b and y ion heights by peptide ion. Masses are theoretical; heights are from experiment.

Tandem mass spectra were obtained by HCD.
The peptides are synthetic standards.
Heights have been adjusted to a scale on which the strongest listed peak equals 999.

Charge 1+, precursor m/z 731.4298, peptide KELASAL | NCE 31
258.145	490 <b2>
290.171	330 <y3>
371.229	679 <b3>
442.266	999 <b4>
529.298	480 <b5>
600.335	799 <b6>

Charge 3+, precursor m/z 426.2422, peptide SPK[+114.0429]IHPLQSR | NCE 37
175.119	420 <y1>
185.092	60 <b2>
214.119	60 <b3(2+)>
262.151	70 <y2>
300.677	280 <y5(2+)>
369.206	80 <y6(2+)>
390.210	410 <y3>
427.230	60 <b3>
444.259	30 <b7(2+)>
503.294	460 <y4>
540.314	40 <b4>
546.817	40 <y8(2+)>
600.346	999 <y5>
677.373	30 <b5>
737.405	270 <y6>
850.489	120 <y7>

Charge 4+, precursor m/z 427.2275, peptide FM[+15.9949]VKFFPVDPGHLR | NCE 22
175.119	10 <y1>
213.135	40 <y3(2+)>
288.203	30 <y2>
290.172	999 <y5(2+)>
295.111	80 <b2>
297.500	170 <y8(3+)>
335.175	20 <b5(2+)>
346.522	20 <y9(3+)>
347.685	40 <y6(2+)>
394.180	30 <b3>
397.219	40 <y7(2+)>
408.709	80 <b6(2+)>
425.262	40 <y3>
438.244	10 <y11(3+)>
445.746	529 <y8(2+)>
457.236	40 <b7(2+)>
471.266	60 <y12(3+)>
482.283	70 <y4>
506.770	20 <b8(2+)>
519.280	30 <y9(2+)>
520.278	50 <y13(3+)>
522.274	20 <b4>
564.283	190 <b9(2+)>
579.336	160 <y5>
592.814	10 <y10(2+)>
669.343	80 <b5>
694.363	70 <y6>
793.432	20 <y7>
816.411	80 <b6>

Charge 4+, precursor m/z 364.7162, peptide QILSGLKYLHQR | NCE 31
175.119	300 <y1>
220.622	230 <y3(2+)>
242.150	30 <b2>
277.164	70 <y4(2+)>
303.178	529 <y2>
319.859	40 <y7(3+)>
338.866	180 <y8(3+)>
358.696	180 <y5(2+)>
367.877	430 <y9(3+)>
405.572	80 <y10(3+)>
422.743	569 <y6(2+)>
440.236	639 <y3>
443.266	50 <y11(3+)>
479.285	120 <y7(2+)>
499.287	50 <b5>
507.796	310 <y8(2+)>
551.312	719 <y9(2+)>
553.320	579 <y4>
607.854	70 <y10(2+)>
716.384	999 <y5>
844.479	220 <y6>

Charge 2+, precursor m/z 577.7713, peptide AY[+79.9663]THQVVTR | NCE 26
175.119	310 <y1>
276.167	400 <y2>
315.074	390 <b2>
370.214	340 <y6(2+)>
375.235	559 <y3>
416.122	350 <b3>
420.738	929 <y7(2+)>
474.303	759 <y4>
542.253	529 <y8(2+)>
553.181	549 <b4>
602.362	999 <y5>
681.239	490 <b5>
739.421	639 <y6>
780.308	509 <b6>
840.469	470 <y7>
879.376	390 <b7>
980.424	40 <b8>

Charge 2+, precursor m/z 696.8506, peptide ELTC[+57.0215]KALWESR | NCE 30
175.119	120 <y1>
243.134	200 <b2>
262.151	440 <y2>
344.182	70 <b3>
391.194	150 <y3>
445.248	150 <y7(2+)>
504.212	20 <b4>
525.263	270 <y8(2+)>
575.787	779 <y9(2+)>
577.273	460 <y4>
632.329	310 <y10(2+)>
690.357	470 <y5>
703.344	110 <b6>
761.394	999 <y6>
816.428	70 <b7>
889.489	460 <y7>
1049.520	400 <y8>
1131.550	40 <b9>
1150.567	370 <y9>

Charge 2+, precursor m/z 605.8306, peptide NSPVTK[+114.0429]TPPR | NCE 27
175.119	20 <y1>
202.082	100 <b2>
272.172	20 <y2>
299.135	20 <b3>
369.224	190 <y3>
398.203	30 <b4>
407.233	40 <y6(2+)>
470.272	110 <y4>
499.251	20 <b5>
505.293	999 <y8(2+)>
548.809	120 <y9(2+)>
712.410	60 <y5>
813.458	180 <y6>
842.437	40 <b7>
912.526	50 <y7>
1009.579	300 <y8>

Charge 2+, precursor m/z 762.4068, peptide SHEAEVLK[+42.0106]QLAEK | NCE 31
147.113	80 <y1>
225.098	999 <b2>
276.155	80 <y2>
347.193	150 <y3>
354.141	490 <b3>
425.178	150 <b4>
460.277	130 <y4>
468.743	70 <b8(2+)>
532.772	30 <b9(2+)>
554.221	220 <b5>
588.335	120 <y5>
589.314	30 <b10(2+)>
653.289	210 <b6>
718.891	180 <y12(2+)>
758.441	200 <y6>
766.373	130 <b7>
871.525	220 <y7>
936.479	120 <b8>
970.593	200 <y8>
1064.537	120 <b9>
1099.636	190 <y9>
1170.673	380 <y10>
1177.621	60 <b10>
1248.658	40 <b11>
1299.715	509 <y11>
1377.701	30 <b12>

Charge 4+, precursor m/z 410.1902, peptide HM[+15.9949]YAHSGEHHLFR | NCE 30
175.119	360 <y1>
285.102	110 <b2>
286.669	849 <y4(2+)>
322.187	430 <y2>
328.634	40 <b5(2+)>
355.198	290 <y5(2+)>
373.853	120 <y9(3+)>
397.532	40 <y10(3+)>
401.830	40 <b10(3+)>
419.720	30 <y6(2+)>
435.271	999 <y3>
448.165	100 <b3>
448.230	220 <y7(2+)>
451.886	80 <y11(3+)>
465.182	40 <b8(2+)>
491.746	839 <y8(2+)>
519.202	160 <b4>
533.712	110 <b9(2+)>
560.276	50 <y9(2+)>
572.330	470 <y4>
595.794	90 <y10(2+)>
656.261	30 <b5>
709.389	40 <y5>
929.357	110 <b8>
982.485	40 <y8>

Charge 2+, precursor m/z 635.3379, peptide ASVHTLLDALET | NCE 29
120.066	240 <y1>
159.076	10 <b2>
249.108	160 <y2>
362.192	30 <y3>
395.204	90 <b4>
419.227	100 <b8(2+)>
433.229	10 <y4>
454.745	210 <b9(2+)>
496.251	120 <b5>
511.287	40 <b10(2+)>
575.809	20 <b11(2+)>
609.336	120 <b6>
722.420	140 <b7>
837.446	310 <b8>
908.484	999 <b9>
1021.568	360 <b10>
1150.610	70 <b11>

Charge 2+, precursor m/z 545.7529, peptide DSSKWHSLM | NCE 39
150.058	939 <y1>
203.066	559 <b2>
263.142	360 <y2>
350.174	40 <y3>
371.169	999 <b6(2+)>
414.685	869 <b7(2+)>
418.193	100 <b4>
444.723	100 <y7(2+)>
471.227	150 <b8(2+)>
487.233	390 <y4>
488.239	140 <y8(2+)>
604.273	240 <b5>
673.313	160 <y5>
741.331	330 <b6>
801.408	110 <y6>
828.363	190 <b7>
888.440	160 <y7>